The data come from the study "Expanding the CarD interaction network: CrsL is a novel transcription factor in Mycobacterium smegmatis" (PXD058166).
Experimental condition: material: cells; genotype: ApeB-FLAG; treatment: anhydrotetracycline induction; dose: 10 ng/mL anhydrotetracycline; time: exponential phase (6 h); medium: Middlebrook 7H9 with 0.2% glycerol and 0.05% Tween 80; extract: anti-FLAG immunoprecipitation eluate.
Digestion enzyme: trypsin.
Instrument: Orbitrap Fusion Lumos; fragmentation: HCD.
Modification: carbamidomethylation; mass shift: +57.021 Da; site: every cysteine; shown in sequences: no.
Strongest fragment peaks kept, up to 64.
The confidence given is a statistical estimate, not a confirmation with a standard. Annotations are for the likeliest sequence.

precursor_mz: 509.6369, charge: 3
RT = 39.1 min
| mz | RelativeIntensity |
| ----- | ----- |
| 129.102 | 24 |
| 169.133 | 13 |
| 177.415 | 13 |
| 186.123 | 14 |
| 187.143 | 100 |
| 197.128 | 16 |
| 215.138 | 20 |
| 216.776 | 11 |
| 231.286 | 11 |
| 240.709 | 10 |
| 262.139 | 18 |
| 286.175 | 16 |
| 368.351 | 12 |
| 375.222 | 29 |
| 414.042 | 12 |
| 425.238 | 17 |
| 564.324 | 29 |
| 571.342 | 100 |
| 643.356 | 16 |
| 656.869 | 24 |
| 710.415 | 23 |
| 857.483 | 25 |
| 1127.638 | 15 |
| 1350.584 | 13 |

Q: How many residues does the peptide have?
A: It has 14 residues.

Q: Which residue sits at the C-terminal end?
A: K, that is, lysine.

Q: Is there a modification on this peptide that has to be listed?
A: Modifications to report: none.

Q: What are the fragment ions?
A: y1-H2O at 129.102; GK internal at 186.123; a2 at 187.143; b2-H2O at 197.128; b2 at 215.138; y2 at 262.139; y5 2+ at 286.175; y3 at 375.222; PVID internal at 425.238; y10 2+ at 564.324; y5 at 571.342; b7 at 710.415; b8 at 857.483; y10 at 1127.638

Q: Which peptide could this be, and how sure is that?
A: TLGKPVNFVPVIDK
Certainty: 99%

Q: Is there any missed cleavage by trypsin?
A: Zero.

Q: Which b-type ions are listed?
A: b2, b7 and b8.

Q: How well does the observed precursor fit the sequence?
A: Error +1.3 ppm vs. calculated m/z 509.6362.